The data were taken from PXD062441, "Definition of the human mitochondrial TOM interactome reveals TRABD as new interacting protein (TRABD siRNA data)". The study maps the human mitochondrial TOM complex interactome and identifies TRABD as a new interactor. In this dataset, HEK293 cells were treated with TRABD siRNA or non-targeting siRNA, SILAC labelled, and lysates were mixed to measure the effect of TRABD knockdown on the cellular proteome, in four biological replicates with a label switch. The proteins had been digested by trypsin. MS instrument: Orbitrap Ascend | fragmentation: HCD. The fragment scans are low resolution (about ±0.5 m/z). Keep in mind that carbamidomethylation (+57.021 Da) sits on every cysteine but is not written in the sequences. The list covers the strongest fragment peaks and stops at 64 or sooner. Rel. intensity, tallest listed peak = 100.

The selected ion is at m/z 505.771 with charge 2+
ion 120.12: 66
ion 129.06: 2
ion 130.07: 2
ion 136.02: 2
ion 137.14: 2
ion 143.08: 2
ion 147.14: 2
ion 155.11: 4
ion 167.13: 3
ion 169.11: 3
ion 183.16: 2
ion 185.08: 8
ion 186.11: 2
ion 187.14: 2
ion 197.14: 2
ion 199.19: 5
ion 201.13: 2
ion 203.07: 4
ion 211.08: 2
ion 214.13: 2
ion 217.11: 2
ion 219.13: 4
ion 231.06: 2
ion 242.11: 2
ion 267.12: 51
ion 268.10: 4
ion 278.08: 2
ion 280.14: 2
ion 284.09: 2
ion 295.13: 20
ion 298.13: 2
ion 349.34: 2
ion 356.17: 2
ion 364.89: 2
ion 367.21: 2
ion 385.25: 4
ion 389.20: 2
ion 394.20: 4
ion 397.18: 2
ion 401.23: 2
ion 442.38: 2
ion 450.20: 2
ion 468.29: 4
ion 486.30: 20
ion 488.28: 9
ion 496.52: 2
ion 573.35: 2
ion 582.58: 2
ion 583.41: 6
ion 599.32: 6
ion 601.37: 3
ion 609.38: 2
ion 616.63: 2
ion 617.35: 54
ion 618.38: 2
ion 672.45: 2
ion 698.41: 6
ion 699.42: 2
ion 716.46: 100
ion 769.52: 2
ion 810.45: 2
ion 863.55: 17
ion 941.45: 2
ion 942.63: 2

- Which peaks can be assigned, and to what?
  716.46 y6, 617.35 y5, 267.12 a2, 295.13 b2, 486.30 y4, 863.55 y7, 185.08 y1, 599.32 y5-H2O, 698.41 y6-H2O, 394.20 b3, 468.29 y4-H2O, 385.25 y3, 167.13 y1-H2O, 618.38 y5 M+1, 278.08 b2-NH3, 367.21 y3-H2O, 298.13 y2

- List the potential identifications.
  FFVMTSLR(+10.01)
Confidence: very strong

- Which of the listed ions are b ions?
  b2 and b3.